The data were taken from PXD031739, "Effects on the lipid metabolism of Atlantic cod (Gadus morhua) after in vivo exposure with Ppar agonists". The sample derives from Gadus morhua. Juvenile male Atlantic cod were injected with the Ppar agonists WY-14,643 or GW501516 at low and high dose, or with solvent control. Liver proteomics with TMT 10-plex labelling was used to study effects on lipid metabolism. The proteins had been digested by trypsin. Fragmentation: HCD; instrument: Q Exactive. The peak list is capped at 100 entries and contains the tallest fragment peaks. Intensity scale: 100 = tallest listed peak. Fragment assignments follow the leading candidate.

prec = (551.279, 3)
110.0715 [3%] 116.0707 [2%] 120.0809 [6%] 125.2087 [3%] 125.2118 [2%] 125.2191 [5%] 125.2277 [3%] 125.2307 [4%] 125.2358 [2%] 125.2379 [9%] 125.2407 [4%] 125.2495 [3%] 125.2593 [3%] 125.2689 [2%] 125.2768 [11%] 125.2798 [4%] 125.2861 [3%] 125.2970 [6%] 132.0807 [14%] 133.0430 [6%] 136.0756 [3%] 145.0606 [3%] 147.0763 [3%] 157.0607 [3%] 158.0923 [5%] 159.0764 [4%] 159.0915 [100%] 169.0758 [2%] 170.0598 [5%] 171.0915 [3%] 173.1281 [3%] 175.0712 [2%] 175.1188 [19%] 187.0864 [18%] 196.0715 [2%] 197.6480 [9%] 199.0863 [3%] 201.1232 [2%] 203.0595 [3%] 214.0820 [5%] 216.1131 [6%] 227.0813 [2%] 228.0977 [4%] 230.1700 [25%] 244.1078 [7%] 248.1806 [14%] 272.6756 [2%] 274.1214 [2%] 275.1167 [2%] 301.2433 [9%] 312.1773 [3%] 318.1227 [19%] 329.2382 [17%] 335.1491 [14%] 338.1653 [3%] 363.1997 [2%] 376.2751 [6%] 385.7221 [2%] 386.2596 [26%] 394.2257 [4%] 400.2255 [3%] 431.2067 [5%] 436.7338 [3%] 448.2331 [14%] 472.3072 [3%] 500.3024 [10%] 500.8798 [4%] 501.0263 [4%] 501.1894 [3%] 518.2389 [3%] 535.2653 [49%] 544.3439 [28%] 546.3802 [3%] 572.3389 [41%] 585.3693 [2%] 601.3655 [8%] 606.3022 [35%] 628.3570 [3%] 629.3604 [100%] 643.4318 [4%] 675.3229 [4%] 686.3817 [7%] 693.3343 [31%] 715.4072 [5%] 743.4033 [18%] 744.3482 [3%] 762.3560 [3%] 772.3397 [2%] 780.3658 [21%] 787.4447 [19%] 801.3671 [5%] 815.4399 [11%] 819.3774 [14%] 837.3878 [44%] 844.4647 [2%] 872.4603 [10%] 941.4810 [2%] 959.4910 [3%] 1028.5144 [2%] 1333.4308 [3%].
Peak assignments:
mz,ion
175.1188,y1 +R
335.1491,y2 +C(cam)
448.2331,y3 +L
535.2653,y4 +S
606.3022,y5 +A
693.3343,y6 +S
780.3658,y7 +S
837.3878,y8 +G
329.2382,b1 +(tmt)-V
386.2596,b2 +G
572.3389,b3 +W
629.3604,b4 +G
815.4399,b5 +W
872.4603,b6 +G
959.4910,b7 +S
158.0923,y1-NH3
318.1227,y2-NH3
431.2067,y3-NH3
518.2389,y4-NH3
675.3229,y6-H2O
338.1653,y6-H2O^2
762.3560,y7-H2O
819.3774,y8-H2O
941.4810,b7-H2O
1028.5144,b8-H2O
301.2433,a1
544.3439,a3
601.3655,a4
787.4447,a5
844.4647,a6
145.0606,internal GS
147.0763,internal SS-CO
157.0607,internal SS-H2O
159.0764,internal SA
173.1281,internal SL-CO
175.0712,internal SS
201.1232,internal SL
216.1131,internal GW-CO
244.1078,internal GW
274.1214,internal LC(cam)
133.0430,imm C(cam)
159.0915,imm W
230.1700,whole tag
ID: (tmt)-VGWGWGSSASLC(cam)R
ID confidence: near certain
Calculated mass: 1650.8140 Da
Bond coverage: 12 of 12
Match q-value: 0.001
Source protein: B30.2/SPRY domain-containing protein (A0A8C5FBL8)
Position in protein: 499-511
Organism: Gadus morhua
Precursor neutral mass: 1650.815 Da
Residues whose order the peaks leave open: none